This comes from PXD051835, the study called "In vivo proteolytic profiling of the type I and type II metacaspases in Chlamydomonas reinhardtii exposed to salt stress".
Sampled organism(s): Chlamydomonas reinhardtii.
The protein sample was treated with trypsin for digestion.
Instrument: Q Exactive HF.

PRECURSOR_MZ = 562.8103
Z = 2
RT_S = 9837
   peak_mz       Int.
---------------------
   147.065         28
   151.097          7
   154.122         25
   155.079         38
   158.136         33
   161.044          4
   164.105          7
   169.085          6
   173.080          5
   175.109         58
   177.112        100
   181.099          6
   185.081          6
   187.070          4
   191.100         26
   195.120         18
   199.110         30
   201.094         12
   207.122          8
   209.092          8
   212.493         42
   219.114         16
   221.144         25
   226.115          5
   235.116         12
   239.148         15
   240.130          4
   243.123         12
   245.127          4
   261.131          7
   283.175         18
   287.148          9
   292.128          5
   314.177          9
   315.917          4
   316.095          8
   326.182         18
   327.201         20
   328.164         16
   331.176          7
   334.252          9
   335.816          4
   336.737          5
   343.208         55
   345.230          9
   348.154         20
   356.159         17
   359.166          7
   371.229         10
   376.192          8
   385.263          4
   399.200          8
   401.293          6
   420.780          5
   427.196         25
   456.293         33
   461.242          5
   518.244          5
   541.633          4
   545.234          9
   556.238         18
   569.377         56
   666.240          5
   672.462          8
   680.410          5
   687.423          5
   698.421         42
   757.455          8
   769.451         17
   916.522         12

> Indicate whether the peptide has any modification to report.
The answer is yes: cyclisation to pyroglutamate on the N-terminus.

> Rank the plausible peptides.
(-17.03)-QPFAELLPAR (99%)

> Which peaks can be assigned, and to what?
m/z 181.099: a2
m/z 209.092: b2
m/z 326.182: y3-NH3
m/z 328.164: a3
m/z 343.208: y3
m/z 348.154: int FAE
m/z 356.159: b3
m/z 399.200: a4
m/z 427.196: b4
m/z 456.293: y4
m/z 461.242: int FAEL
m/z 556.238: b5
m/z 569.377: y5
m/z 680.410: y6-H2O
m/z 698.421: y6
m/z 769.451: y7
m/z 916.522: y8

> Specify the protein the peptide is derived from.
D-ribulose kinase (CHLRE_02g098150v5, A8I252), residues 232 to 241.

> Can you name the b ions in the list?
b2, b3, b4 and b5.